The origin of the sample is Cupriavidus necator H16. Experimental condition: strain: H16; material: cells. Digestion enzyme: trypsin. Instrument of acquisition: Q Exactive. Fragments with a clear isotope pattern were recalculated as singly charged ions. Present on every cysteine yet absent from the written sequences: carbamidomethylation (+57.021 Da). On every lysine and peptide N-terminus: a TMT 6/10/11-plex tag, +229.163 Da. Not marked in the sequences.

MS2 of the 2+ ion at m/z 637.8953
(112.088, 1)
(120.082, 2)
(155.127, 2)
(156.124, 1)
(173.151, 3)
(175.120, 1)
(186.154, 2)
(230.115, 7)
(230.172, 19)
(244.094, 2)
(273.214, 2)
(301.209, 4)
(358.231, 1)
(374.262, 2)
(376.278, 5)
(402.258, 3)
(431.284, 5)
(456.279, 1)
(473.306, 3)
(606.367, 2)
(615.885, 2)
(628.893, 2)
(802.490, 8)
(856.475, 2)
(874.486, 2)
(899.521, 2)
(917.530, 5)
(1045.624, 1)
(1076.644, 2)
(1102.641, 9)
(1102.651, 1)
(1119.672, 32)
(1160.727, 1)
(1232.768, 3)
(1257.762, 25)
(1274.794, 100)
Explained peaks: none made
Proposed sequence: none found
Neutral mass: 1273.776 Da